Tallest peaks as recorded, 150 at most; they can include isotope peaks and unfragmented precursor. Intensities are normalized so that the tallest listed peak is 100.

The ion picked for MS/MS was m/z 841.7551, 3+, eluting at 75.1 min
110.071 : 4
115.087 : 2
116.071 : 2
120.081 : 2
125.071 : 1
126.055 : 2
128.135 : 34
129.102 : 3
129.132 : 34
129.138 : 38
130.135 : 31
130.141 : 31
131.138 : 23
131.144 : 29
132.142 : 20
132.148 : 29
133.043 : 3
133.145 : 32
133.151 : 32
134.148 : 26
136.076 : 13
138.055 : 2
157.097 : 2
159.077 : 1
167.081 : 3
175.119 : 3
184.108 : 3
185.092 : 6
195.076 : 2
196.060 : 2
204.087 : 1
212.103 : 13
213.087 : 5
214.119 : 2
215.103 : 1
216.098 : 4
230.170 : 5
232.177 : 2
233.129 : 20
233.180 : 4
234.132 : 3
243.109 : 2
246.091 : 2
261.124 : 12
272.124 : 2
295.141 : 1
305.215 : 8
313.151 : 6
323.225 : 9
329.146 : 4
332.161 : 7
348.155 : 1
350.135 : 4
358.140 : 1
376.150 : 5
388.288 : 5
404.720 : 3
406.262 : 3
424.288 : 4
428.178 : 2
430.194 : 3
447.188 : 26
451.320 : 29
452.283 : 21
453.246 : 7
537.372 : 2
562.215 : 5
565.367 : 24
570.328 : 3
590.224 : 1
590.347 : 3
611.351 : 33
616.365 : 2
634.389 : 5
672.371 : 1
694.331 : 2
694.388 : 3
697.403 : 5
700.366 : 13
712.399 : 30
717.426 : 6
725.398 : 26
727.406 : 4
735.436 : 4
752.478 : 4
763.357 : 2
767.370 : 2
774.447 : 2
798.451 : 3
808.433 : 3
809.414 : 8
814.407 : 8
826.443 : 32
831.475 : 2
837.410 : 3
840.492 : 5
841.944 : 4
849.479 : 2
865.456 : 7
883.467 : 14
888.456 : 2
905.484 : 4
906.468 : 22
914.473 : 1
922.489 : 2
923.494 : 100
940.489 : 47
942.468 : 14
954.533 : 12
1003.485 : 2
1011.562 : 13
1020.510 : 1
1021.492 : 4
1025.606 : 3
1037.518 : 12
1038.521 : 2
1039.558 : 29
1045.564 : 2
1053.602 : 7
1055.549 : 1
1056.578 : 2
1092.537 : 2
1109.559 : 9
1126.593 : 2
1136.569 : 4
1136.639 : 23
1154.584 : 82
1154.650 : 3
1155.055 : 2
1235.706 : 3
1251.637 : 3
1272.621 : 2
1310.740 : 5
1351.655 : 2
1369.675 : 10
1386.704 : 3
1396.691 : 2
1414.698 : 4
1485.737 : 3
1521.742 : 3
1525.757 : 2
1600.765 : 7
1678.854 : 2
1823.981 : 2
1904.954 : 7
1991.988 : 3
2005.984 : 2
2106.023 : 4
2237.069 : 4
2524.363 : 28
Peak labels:
451.320,y1 +K[+304.2071]
611.351,y2 +C[+57.0215]
712.399,y3 +T
923.494,y5 +PN
1109.559,y7 +AD
1272.621,y8 +Y
1369.675,y9 +P
452.283,b1 +[+304.2071]-F
565.367,b2 +L
725.398,b3 +C[+57.0215]
826.443,b4 +T
883.467,b5 +G
940.489,b6 +G
1039.558,b7 +V
1154.584,b8 +D
1251.637,b9 +P
1414.698,b10 +Y
1485.737,b11 +A
1600.765,b12 +D
694.388,y3-H2O
809.414,y4-NH3
404.720,y4-H2O++
905.484,y5-H2O
906.468,y5-NH3
453.246,y5-H2O++
1020.510,y6-H2O
1021.492,y6-NH3
1092.537,y7-NH3
1351.655,y9-H2O
808.433,b4-H2O
865.456,b5-H2O
1136.569,b8-H2O
1396.691,b10-H2O
424.288,a1
537.372,a2
697.403,a3
798.451,a4
1011.562,a7
1126.593,a8
1386.704,a10
129.102,GV-CO internal
157.097,GV internal
159.077,TG internal
184.108,PN-CO internal
185.092,DP-CO internal
212.103,PN internal
213.087,DP internal
214.119,GGV internal
215.103,VD internal
216.098,NT internal
233.129,PY-CO internal
261.124,PY internal
272.124,GVD internal
295.141,PNT-H2O internal
313.151,PNT internal
329.146,GGVD internal
332.161,PYA internal
350.135,YAD internal
376.150,DPY internal
428.178,DPNT internal
447.188,DPYA internal
120.081,immonium F
133.043,immonium C(cam)
136.076,immonium Y
305.215,intact tag
128.135,tag reporter
129.132,tag reporter
129.138,tag reporter
130.135,tag reporter
130.141,tag reporter
131.138,tag reporter
131.144,tag reporter
132.142,tag reporter
132.148,tag reporter
133.145,tag reporter
133.151,tag reporter
134.148,tag reporter
234.132,PY-CO internal M+1
Peptide candidates:
#1 [+304.2071]-FLC[+57.0215]TGGVDPYADPNTC[+57.0215]K[+304.2071]	99%
Mods: a TMTpro tag on the N-terminus, carbamidomethylation on C3, carbamidomethylation on C16 and a TMTpro tag on K17
Elemental formula: C98[13C]14H173N23[15N]4O34S2
Mass error: +0.2 ppm
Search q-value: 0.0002
Precursor neutral mass: 2522.243 Da

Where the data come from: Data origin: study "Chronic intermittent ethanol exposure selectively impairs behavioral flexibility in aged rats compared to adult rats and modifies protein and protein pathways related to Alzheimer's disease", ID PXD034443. The sample was prepared from Rattus norvegicus. Young adult (8 weeks) and aged (70 weeks) rats received ethanol or water by gavage every other day ten times, then were tested for spatial memory and behavioral flexibility. Hippocampal proteomes and phosphoproteomes were compared between ethanol- and water-treated rats within each age group using TMTpro multiplexing, with one plex per age group fractionated into many runs. Conditions of this sample: material: hippocampus; time: aged (70 weeks old at start); tmt mix: ethanol gavage and water gavage rats; fraction: 7. Enzyme used for proteolysis: trypsin. MS/MS acquired on Q Exactive HF.